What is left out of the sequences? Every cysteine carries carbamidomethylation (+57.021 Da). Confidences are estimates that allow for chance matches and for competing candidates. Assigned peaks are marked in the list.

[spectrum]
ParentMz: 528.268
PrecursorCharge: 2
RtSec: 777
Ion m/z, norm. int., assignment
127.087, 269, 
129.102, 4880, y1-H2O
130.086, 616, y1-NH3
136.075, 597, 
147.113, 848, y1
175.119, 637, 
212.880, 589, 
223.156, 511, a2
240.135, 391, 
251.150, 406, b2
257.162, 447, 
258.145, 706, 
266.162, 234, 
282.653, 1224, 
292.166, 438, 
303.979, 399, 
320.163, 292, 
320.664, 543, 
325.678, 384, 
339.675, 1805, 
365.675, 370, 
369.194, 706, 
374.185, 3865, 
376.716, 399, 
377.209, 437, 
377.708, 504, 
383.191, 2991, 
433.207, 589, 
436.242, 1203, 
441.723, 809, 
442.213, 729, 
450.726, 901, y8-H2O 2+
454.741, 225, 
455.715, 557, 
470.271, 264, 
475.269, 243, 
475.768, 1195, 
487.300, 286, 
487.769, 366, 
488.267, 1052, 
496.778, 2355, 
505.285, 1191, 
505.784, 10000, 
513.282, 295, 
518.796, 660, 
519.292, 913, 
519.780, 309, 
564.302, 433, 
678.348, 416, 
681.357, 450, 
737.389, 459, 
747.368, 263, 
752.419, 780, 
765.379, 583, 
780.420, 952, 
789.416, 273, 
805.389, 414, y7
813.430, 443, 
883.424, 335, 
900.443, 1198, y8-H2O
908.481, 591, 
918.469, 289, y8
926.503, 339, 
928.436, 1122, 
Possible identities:
1) HLEHTGFSK | 90%
Mods: none
Chemical formula: C47H70N14O14
Matched intensity: 17%
Bonds covered: 3 of 8
Species: Homo sapiens
Neutral mass: 1054.521 Da

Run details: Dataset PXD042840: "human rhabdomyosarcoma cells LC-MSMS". The sample is from Homo sapiens. The digestion used trypsin. Acquired on Q Exactive HF with HCD.